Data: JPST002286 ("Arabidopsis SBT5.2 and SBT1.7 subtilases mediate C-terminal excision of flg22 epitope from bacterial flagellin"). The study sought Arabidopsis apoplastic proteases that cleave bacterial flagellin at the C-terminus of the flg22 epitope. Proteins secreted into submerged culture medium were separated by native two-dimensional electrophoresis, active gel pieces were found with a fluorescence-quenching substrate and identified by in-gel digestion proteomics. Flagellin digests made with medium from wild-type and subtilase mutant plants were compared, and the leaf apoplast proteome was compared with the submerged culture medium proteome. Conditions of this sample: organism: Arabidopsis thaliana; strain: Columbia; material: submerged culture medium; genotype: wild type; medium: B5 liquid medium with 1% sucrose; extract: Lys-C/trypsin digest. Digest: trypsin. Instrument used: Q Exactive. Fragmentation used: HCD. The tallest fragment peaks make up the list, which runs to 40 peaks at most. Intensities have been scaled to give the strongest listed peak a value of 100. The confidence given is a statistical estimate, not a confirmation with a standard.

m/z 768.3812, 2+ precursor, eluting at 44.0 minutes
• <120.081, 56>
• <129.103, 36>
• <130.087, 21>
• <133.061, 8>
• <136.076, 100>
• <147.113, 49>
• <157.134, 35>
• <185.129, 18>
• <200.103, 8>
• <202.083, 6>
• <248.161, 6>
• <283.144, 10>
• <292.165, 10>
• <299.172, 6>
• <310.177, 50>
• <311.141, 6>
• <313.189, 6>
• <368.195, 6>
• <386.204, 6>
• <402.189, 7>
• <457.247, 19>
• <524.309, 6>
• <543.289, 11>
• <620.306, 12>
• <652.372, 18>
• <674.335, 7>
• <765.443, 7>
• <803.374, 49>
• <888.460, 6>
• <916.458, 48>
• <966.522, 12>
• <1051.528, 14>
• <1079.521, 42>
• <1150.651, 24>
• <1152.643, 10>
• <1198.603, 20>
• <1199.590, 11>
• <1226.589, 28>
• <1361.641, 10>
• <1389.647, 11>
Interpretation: RLSGEMEIYFYK
ID confidence: 0.99
Modified residues: none; Elemental formula: C71H106N16O20S; Theoretical neutral mass: 1534.7490 Da; Precursor mass error: -0.8 ppm; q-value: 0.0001; Neutral mass: 1534.748 Da
Ions assigned:
- 136.076: Y immonium
- 120.081: F immonium
- 310.177: y2
- 803.374: b7
- 147.113: y1
- 916.458: b8
- 1079.521: b9
- 129.103: y1-H2O
- 1226.589: b10
- 130.087: y1-NH3
- 1198.603: a10
- 457.247: y3
- 1051.528: a9
- 620.306: y4
- 543.289: b5
- 1389.647: b11
- 292.165: y2-H2O
- 1361.641: y11-H2O
- 283.144: int YF-CO
- 674.335: b6
- 402.189: b7^2
- 311.141: int YF
- 888.460: a8